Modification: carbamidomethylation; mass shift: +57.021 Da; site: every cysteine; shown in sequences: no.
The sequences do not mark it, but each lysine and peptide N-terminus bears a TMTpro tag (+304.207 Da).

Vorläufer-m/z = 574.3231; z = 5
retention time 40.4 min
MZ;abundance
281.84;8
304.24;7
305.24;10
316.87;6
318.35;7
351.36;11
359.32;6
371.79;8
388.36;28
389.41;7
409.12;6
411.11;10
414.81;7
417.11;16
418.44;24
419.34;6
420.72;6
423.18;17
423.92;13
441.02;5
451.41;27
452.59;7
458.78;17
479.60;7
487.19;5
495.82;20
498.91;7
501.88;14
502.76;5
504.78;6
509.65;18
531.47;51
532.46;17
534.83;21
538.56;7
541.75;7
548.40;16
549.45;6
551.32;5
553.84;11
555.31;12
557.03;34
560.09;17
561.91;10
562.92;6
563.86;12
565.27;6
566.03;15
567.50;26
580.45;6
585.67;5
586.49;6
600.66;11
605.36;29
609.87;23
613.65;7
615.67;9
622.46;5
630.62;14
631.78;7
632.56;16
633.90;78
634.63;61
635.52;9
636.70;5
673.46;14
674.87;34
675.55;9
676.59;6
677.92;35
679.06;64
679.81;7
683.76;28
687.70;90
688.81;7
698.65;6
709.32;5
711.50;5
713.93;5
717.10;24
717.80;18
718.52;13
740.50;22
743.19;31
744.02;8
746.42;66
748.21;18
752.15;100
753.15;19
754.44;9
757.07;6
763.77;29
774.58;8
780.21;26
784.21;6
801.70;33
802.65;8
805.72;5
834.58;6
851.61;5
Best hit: LITSDKVENFHEEHEK (secure, 99%)
PTMs: only the fixed ones
Elemental formula: C109[13C]21H206N26[15N]6O39
Calculated monoisotopic mass: 2866.5647 Da
Mass error: +5.0 ppm
Intensity explained: 42%
Backbone bonds with an ion: 11 of 15
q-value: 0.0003
Protein match: Wings apart-like protein homolog (WAPL, Q7Z5K2)
Taxon: Homo sapiens
Measured neutral mass: 2866.579 Da
Marked peaks:
ion	m/z
y1 +K	451.41
y2 +E	580.45
y6^2	557.03
y8^2 +NF	687.70
y9^2 +E	752.15
y10^2 +V	801.70
y11^3 +K	679.06
y13^3 +SD	746.42
b1 +L	418.44
b2 +I	531.47
b3 +T	632.56
b5 +SD	834.58
b6^2 +K	633.90
b7^2 +V	683.76
b8^2 +E	748.21
b12^3	674.87
b1 isotope	419.34
y1 isotope	452.59
b2 isotope	532.46

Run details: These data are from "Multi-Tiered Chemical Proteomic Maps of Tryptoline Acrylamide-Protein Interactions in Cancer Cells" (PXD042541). The sample material stems from Homo sapiens. The study maps protein targets of stereochemically defined, alkyne-tagged tryptoline acrylamide electrophiles (stereoprobes) in human cancer cells. It combines protein-directed and cysteine-directed activity-based protein profiling of compound-treated cells. Each run appears to combine several compound treatments in one multiplexed sample. Recorded for this sample: strain: Ramos; material: cells. Protein digestion was performed with trypsin. Fragmentation technique: CID. The fragment scans are low resolution (about ±0.5 m/z).